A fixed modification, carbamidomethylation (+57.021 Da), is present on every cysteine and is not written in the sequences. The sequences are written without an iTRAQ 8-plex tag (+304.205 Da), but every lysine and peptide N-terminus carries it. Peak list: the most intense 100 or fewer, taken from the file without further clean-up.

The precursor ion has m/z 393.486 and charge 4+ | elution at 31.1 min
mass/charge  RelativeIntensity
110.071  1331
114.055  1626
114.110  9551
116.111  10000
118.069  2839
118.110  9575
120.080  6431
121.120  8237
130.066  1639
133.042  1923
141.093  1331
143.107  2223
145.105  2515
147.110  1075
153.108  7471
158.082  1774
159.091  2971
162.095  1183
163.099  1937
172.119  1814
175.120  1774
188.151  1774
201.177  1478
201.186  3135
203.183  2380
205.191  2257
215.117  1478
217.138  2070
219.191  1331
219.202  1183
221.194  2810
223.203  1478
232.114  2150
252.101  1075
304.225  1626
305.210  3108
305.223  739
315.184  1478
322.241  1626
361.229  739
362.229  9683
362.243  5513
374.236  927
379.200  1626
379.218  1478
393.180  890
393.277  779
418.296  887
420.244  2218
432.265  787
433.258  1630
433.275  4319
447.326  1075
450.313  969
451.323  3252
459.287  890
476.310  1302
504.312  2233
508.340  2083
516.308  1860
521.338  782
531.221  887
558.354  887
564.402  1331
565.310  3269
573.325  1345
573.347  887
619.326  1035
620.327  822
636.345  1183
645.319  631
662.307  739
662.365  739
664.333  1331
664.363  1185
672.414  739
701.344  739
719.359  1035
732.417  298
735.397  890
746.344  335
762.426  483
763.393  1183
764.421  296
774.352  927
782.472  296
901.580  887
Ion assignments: 116.111 [reporter], 118.110 [reporter], 114.110 [reporter], 121.120 [reporter], 433.275 [b1], 451.323 [y1], 504.312 [b2], 133.042 [imm. C(cam)], 564.402 [y2], 664.333 [b3], 476.310 [a2], 636.345 [a3], 763.393 [b4]
Possible identities:
1) QACVLMIK, probability 90%
Mods: only the fixed ones
Chemical formula: C55[13C]14H123N17[15N]2O17S2
Calculated mass: 1569.9196 Da
Cleavages seen: 6 of 7
Precursor neutral mass: 1569.915 Da
Residues the ladder does not order: L5-M6

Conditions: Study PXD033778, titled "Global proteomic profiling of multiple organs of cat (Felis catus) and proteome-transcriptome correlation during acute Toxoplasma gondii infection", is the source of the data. The sample under study is from Felis catus. Digestion enzyme: trypsin. Spectra were acquired on TripleTOF 5600.